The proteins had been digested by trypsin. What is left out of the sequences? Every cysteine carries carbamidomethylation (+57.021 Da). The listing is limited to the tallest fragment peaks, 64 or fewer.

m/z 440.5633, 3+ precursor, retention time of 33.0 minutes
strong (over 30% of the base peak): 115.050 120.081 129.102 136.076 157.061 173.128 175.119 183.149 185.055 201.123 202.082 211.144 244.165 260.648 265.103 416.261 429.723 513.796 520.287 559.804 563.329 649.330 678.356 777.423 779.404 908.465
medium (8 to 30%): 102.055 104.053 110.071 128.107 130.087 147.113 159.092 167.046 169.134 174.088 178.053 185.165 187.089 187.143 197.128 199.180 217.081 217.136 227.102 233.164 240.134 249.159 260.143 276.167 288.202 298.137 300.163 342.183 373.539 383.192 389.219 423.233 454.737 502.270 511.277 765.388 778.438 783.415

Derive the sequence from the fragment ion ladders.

Precursor m/z 440.5633 at 3+ works out to 1318.668 Da neutral mass.

Series: y; read from: C-terminus; start: water plus a proton (19.018):
y1 175.119: +156.101 = R
y2 276.167: +101.048 = T
y3 423.233: +147.066 = F
y4 520.287: +97.054 = P
y5 649.330: +129.043 = E
y6 777.423: +128.093 = K
y7 908.465: +131.042 = M
Taking the last y ion from MH+ leaves 411.21 = a gap, not read here

Together the steps give [411.21]MKEPFTR, with each open stretch written as its mass.

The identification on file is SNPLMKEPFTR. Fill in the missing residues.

411.21: SNPL, 411.212 by calculation
Its calculated mass is 1318.670 Da, and the precursor gives 1318.668.

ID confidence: 99%
Assigned peaks: 102.055 immonium E | 104.053 immonium M | 120.081 immonium F | 174.088 a2 | 175.119 y1 | 185.055 b2-17 | 202.082 b2 | 260.648 y4^2+ | 276.167 y2 | 342.183 internal PLM | 373.539 y9^3+ | 389.219 y6^2+ | 423.233 y3 | 454.737 y7^2+ | 502.270 internal LMKE | 511.277 y8^2+ | 520.287 y4 | 559.804 y9^2+ | 649.330 y5 | 777.423 y6 | 908.465 y7